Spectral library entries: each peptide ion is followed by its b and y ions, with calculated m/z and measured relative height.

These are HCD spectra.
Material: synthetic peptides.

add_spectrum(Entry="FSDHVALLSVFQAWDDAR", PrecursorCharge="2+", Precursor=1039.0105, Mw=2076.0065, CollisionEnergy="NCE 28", peak_list=[(175.119, 10, "y1"), (246.156, 44, "y2"), (361.183, 18, "y3"), (476.210, 10, "y4"), (487.194, 49, "b4"), (586.262, 100, "b5"), (657.299, 68, "b6"), (662.289, 16, "y5"), (733.326, 19, "y6"), (770.383, 74, "b7"), (861.385, 16, "y7"), (864.447, 11, "y15^2"), (883.467, 63, "b8"), (965.476, 2, "y17^2"), (970.499, 15, "b9"), (1008.453, 53, "y8"), (1069.568, 11, "b10"), (1107.522, 26, "y9"), (1194.554, 88, "y10"), (1216.636, 8, "b11"), (1307.638, 65, "y11"), (1344.695, 7, "b12"), (1415.732, 3, "b13"), (1420.722, 35, "y12"), (1491.759, 71, "y13"), (1590.828, 12, "y14")])

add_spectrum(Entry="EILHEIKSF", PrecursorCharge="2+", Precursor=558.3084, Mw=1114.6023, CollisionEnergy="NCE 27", peak_list=[(166.086, 38, "y1"), (243.134, 49, "b2"), (253.118, 100, "y2"), (356.218, 7, "b3"), (380.703, 50, "y6^2"), (381.213, 41, "y3"), (432.253, 8, "b7^2"), (437.245, 83, "y7^2"), (475.769, 42, "b8^2"), (493.277, 30, "b4"), (493.787, 13, "y8^2"), (494.297, 31, "y4"), (622.320, 46, "b5"), (623.340, 40, "y5"), (735.404, 57, "b6"), (760.399, 71, "y6"), (863.499, 33, "b7"), (873.483, 38, "y7"), (950.531, 8, "b8")])

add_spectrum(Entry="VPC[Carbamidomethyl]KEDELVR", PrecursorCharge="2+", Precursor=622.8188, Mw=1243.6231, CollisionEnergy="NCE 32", peak_list=[(175.119, 8, "y1"), (197.128, 5, "b2"), (274.187, 1, "y2"), (357.159, 3, "b3"), (387.271, 3, "y3"), (444.743, 3, "y7^2"), (516.314, 9, "y4"), (524.758, 21, "y8^2"), (573.285, 100, "y9^2"), (631.341, 7, "y5"), (760.384, 17, "y6"), (888.479, 20, "y7"), (971.450, 2, "b8"), (1048.509, 19, "y8"), (1070.519, 1, "b9"), (1145.562, 5, "y9")])

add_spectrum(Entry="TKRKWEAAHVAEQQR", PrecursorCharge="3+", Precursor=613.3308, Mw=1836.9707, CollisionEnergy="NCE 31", peak_list=[(175.119, 7, "y1"), (415.238, 2, "b6^2"), (431.236, 8, "y3"), (434.225, 41, "y7^2"), (450.756, 4, "b7^2"), (469.744, 4, "y8^2"), (486.275, 16, "b8^2"), (505.262, 7, "y9^2"), (554.804, 84, "b9^2"), (560.279, 14, "y4"), (604.338, 77, "b10^2"), (631.316, 100, "y5"), (639.857, 14, "b11^2"), (704.378, 6, "b12^2"), (730.384, 61, "y6"), (768.408, 5, "b13^2"), (829.468, 6, "b6"), (867.443, 10, "y7"), (900.505, 5, "b7"), (971.542, 17, "b8"), (1108.601, 2, "b9")])